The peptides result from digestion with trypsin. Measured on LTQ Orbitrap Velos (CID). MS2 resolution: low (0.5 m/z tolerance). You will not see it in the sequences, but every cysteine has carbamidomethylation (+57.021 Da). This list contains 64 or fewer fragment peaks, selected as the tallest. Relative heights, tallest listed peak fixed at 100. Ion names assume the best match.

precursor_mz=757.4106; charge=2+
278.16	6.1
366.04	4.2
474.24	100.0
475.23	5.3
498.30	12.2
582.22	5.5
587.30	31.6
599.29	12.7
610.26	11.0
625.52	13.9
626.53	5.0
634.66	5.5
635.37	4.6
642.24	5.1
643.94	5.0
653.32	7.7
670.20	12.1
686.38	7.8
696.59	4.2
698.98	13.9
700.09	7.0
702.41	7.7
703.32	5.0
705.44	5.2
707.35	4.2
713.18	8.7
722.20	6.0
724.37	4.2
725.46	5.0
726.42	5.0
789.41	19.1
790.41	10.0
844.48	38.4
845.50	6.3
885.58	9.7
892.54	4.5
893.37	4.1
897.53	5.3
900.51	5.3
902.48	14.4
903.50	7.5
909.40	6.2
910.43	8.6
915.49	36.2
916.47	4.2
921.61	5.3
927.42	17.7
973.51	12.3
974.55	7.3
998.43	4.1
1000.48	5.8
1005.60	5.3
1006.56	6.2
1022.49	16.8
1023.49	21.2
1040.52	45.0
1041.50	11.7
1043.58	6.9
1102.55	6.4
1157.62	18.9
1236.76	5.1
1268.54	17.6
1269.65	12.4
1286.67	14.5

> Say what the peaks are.
y2 +MK (278.16); y4 +PV (474.24); y5 +I (587.30); y6 +V (686.38); y8 +TG (844.48); y9 +A (915.49); y10 +Q (1043.58); y11 +N (1157.62); y12 +E (1286.67); y12^2 (643.94); b5 (599.29); b6 +A (670.20); b9 +TGV (927.42); b10 +I (1040.52); b12 +PV (1236.76); y7-H2O (725.46); y7-NH3 (726.42); y9-H2O (897.53); y12-H2O (1268.54); b5-NH3 (582.22); b6-NH3 (653.32); b9-H2O (909.40); b9-NH3 (910.43); b10-H2O (1022.49); b10-NH3 (1023.49); a6 (642.24); y4 M+1 (475.23); y8 M+1 (845.50); y9 M+1 (916.47); b10 M+1 (1041.50)

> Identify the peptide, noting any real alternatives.
NIENQATGVIPVMK
Conf.: fairly confident
Also possible: none close

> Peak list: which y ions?
y2, y4, y5, y6, y8, y9, y10, y11 and y12.

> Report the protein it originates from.
Ribonucleoside-diphosphate reductase (nrdE, Q601P3, Mesomycoplasma hyopneumoniae), residues 224 to 237.

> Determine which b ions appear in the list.
b5, b6, b9, b10 and b12.